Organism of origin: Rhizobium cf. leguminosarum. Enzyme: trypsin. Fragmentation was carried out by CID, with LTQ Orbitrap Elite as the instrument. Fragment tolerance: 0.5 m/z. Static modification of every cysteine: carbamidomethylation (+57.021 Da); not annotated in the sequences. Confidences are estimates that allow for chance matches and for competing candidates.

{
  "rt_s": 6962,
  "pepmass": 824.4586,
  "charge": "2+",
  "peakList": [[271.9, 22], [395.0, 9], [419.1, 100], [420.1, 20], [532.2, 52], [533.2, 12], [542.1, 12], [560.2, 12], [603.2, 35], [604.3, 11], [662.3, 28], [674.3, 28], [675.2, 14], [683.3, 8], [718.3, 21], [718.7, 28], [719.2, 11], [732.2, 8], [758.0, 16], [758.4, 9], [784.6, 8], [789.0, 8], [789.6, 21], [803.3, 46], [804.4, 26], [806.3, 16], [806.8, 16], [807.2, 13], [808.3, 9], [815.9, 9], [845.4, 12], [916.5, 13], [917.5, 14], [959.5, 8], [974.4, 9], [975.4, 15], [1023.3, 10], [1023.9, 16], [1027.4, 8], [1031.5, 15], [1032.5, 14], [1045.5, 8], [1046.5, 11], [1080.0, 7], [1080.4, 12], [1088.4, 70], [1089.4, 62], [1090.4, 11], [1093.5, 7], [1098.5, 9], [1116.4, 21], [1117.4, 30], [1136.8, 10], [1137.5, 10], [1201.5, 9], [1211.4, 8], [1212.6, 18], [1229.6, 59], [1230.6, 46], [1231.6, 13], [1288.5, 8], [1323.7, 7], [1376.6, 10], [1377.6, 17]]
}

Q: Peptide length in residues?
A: The peptide is 15 residues long.

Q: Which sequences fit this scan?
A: LVFSLGDIEAAIFPR [confident]

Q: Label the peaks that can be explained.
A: 419.1 [y3], 1088.4 [y10], 1229.6 [b12], 532.2 [y4], 803.3 [y7], 1230.6 [b12 M+1], 603.2 [y5], 674.3 [y6], 804.4 [y7 M+1], 271.9 [y2], 1116.4 [b11], 718.3 [y13²⁺], 420.1 [y3 M+1], 1031.5 [y9], 675.2 [y6 M+1], 916.5 [y8], 533.2 [y4 M+1], 560.2 [b5], 845.4 [b8], 604.3 [y5 M+1], 1376.6 [b13], 1201.5 [y11], 1098.5 [b11-H2O], 974.4 [b9], 1211.4 [b12-H2O], 732.2 [b7], 1288.5 [y12], 1045.5 [b10], 1027.4 [b10-H2O]

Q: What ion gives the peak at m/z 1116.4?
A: m/z 1116.4 is assigned as b11, that is, the first 11 residues (LVFSLGDIEAA), charge 1+.

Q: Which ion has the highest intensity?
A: m/z 419.1 is assigned as y3, that is, the last 3 residues (FPR), charge 1+.

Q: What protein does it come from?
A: Asparaginase (GUK36_16690, A0A444HKC1, Rhizobium leguminosarum), residues 32 to 46 (shared; other genes: 4).

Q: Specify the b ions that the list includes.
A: b5, b7, b8, b9, b10, b11, b12 and b13.